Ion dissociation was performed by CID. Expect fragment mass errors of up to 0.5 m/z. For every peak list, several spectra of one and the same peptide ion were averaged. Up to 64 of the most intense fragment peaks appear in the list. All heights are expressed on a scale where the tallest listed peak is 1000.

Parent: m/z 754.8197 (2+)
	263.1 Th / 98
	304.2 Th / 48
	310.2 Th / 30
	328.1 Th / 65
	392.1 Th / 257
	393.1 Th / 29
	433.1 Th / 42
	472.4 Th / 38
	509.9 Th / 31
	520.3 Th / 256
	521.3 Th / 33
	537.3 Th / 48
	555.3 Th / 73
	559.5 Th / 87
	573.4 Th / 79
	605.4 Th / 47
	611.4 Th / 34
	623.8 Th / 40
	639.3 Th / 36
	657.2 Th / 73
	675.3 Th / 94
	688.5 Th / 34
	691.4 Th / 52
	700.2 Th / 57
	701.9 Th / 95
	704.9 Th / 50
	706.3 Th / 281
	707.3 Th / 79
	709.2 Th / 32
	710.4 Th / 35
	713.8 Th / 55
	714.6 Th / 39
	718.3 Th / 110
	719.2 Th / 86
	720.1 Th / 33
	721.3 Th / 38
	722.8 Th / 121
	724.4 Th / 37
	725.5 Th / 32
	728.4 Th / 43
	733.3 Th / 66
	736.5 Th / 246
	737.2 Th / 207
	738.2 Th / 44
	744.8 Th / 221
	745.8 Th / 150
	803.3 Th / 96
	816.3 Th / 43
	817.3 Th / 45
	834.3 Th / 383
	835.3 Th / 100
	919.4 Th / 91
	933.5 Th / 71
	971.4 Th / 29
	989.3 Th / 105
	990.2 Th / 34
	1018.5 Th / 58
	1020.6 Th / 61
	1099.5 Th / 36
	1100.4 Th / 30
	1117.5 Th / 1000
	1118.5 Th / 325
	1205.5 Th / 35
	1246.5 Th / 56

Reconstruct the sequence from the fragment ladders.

A neutral mass of 1507.625 Da follows from the precursor at m/z 754.8197 with charge 2+.

y series, reading in from the C-terminus, initial value water plus a proton (19.018):
y2 304.2: +285.2 = a gap that could be E + R, or V + W
y3 433.1: +128.9 = E
y4 520.3: +87.2 = S
y5 706.3: +186.0 = W
y6 834.3: +128.0 = K/Q
y7 933.5: +99.2 = V
y8 1020.6: +87.1 = S
y9 1117.5: +96.9 = P
y10 1246.5: +129.0 = E
From the end of the y ladder to the whole peptide (MH+): 262.1 = a gap that could be D + F, or D + M(+15.99), or M + M, or V + Y

The b ions, taken from the N-terminus, build up from a proton (1.007):
b2 263.1: +262.1 = a gap that could be D + F, or D + M(+15.99), or M + M, or V + Y
b3 392.1: +129.0 = E
b 675.3: +283.2 = a gap that could be P + W
b 803.3: +128.0 = K/Q
b 989.3: +186.0 = W
b 1205.5: +216.2 = a gap that could be C + L/I, or D + T, or E + S
Mass difference, last b ion to MH+ minus H2O: 285.1 = a gap that could be E + R, or V + W

These singly charged ions give only part of the sequence: [262.1 Da]EPSV(K/Q)WSE[285.2 Da].

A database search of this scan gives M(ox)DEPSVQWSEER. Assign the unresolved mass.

Gap 262.1 -> M(ox)D (262.062)
Gap 285.2 -> ER (285.144)
Peptide mass: 1507.625 Da (calculated).

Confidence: firm
What each peak is: 263.1 b2 | 304.2 y2 | 392.1 b3 | 393.1 b3 iso1 | 433.1 y3 | 520.3 y4 | 521.3 y4 iso1 | 559.5 y9^2 | 623.8 y10^2 | 657.2 b6-18 | 675.3 b6 | 706.3 y5 | 707.3 y5 iso1 | 803.3 b7 | 816.3 y6-18 | 817.3 y6-17 | 834.3 y6 | 835.3 y6 iso1 | 933.5 y7 | 971.4 b8-18 | 989.3 b8 | 990.2 b8 iso1 | 1020.6 y8 | 1099.5 y9-18 | 1117.5 y9 | 1118.5 y9 iso1 | 1205.5 b10 | 1246.5 y10